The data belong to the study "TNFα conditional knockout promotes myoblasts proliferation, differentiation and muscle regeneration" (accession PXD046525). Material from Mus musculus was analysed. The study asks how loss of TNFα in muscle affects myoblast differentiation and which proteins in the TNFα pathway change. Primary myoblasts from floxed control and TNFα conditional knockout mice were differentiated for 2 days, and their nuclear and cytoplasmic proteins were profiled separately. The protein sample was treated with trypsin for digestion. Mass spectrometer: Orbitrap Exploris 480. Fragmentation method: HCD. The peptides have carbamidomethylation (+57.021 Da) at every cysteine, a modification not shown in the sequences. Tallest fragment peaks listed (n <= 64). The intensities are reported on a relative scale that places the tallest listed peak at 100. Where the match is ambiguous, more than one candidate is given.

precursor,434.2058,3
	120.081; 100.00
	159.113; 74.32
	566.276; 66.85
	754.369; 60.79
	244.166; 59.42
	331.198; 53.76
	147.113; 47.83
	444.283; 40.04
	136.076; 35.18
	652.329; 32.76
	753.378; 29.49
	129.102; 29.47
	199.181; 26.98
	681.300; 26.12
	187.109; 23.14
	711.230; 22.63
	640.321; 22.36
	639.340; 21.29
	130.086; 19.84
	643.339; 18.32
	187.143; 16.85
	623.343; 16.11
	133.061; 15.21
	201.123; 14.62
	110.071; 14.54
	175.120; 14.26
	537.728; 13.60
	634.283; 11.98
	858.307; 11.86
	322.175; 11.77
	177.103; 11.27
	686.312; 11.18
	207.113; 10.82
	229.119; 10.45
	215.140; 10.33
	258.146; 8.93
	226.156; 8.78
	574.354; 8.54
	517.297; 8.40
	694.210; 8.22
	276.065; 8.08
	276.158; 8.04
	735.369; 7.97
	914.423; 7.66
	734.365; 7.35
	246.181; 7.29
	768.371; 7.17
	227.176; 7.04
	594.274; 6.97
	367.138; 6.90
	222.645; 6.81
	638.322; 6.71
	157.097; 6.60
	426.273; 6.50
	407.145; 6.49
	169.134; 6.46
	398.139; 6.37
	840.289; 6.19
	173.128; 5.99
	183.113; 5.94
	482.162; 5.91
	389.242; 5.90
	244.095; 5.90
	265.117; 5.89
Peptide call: NDHNGDGFISPK, probable, 90%
Calculated monoisotopic mass: 1299.5844 Da; Precursor error: +8.6 ppm; Backbone bonds with an ion: 5 of 11; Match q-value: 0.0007; Protein's organism: Mus musculus
What each peak is:
147.11  y1
244.17  y2
331.20  y3
444.28  y4
222.65  y4++
367.14  b3
129.10  y1-H2O
130.09  y1-NH3
226.16  y2-H2O
157.10  y3-H2O++
426.27  y4-H2O
840.29  b8-NH3
110.07  immonium H
120.08  immonium F